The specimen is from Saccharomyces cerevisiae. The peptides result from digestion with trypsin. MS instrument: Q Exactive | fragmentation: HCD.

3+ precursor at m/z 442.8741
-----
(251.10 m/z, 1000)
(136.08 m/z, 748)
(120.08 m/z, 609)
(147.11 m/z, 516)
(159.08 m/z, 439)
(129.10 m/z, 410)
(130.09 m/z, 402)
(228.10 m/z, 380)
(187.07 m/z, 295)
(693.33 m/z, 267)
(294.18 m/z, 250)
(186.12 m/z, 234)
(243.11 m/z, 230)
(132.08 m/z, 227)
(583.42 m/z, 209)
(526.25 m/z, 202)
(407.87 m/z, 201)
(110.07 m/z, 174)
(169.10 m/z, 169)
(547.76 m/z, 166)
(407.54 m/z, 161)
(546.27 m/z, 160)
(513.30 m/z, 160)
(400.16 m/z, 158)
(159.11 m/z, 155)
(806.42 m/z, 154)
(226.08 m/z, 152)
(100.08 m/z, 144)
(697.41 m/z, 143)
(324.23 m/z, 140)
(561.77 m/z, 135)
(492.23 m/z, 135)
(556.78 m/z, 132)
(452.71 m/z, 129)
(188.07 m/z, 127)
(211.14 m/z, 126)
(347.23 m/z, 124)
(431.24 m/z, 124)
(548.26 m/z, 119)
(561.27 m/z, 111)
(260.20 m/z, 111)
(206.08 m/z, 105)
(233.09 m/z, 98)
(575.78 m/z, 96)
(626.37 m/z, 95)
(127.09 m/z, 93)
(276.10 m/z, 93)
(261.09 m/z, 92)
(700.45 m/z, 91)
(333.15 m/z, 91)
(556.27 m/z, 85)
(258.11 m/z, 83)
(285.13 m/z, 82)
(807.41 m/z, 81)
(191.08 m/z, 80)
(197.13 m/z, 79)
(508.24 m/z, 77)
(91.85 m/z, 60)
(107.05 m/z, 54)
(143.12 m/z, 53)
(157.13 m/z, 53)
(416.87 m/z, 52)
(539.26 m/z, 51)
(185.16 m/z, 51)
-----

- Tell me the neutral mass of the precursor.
  1325.600 Da, from (m/z − 1.00728) × 3.

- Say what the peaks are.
  110.07 = Imm-H, 120.08 = Imm-F, 129.10 = y1-H2O, 130.09 = y1-NH3, 136.08 = Imm-Y, 147.11 = y1, 251.10 = a2, 261.09 = b2-H2O, 294.18 = y2, 400.16 = internal FDH, 431.24 = y3, 546.27 = y4, 693.33 = y5, 806.42 = y6

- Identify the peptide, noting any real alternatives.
  - DYNQLFDHFK | 99%

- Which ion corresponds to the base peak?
  Ion a2 is the peak at m/z 251.10: the first 2 residues (DY), charge 1+, minus CO.